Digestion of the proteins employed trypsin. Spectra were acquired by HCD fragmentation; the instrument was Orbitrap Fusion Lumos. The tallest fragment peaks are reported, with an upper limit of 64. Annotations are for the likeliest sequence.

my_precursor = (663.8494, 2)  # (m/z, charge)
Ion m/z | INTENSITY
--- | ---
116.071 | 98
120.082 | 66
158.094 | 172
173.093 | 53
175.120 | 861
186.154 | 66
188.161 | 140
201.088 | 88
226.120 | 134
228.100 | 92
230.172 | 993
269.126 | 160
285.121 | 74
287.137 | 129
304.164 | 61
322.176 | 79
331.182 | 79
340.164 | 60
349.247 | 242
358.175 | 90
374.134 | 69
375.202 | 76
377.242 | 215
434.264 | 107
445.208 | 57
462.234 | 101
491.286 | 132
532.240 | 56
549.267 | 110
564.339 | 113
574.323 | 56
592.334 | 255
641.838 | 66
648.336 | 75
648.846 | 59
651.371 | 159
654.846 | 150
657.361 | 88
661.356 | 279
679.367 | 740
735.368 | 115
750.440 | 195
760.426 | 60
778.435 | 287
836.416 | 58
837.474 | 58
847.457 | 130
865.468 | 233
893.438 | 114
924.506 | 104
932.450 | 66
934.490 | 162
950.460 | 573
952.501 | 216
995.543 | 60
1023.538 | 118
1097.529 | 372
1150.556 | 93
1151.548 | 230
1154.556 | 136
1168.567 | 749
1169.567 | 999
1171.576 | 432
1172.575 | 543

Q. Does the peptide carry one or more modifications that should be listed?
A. Yes. Mods: a TMT 6/10/11-plex tag on the N-terminus.

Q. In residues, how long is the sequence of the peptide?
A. Its length is 11 residues.

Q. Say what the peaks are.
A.
175.120  y1
304.164  y2
375.202  y3
462.234  y4
549.267  y5
648.336  y6
735.368  y7
836.416  y8
893.438  y9
950.460  y10
377.242  b1
434.264  b2
491.286  b3
592.334  b4
679.367  b5
778.435  b6
865.468  b7
952.501  b8
1023.538  b9
158.094  y1-NH3
287.137  y2-NH3
358.175  y3-NH3
445.208  y4-NH3
532.240  y5-NH3
932.450  y10-H2O
574.323  b4-H2O
661.356  b5-H2O
760.426  b6-H2O
847.457  b7-H2O
934.490  b8-H2O
349.247  a1
564.339  a4
651.371  a5
750.440  a6
837.474  a7
924.506  a8
995.543  a9
654.846  precursor-H2O++
173.093  internal-AE-CO
201.088  internal-AE
120.082  imm. F
230.172  whole tag

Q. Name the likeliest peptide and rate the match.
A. (tmt)-FGGTSVSSAER
How sure: 99%

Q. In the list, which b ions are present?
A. b1, b2, b3, b4, b5, b6, b7, b8 and b9.

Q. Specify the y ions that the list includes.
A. y1, y2, y3, y4, y5, y6, y7, y8, y9 and y10.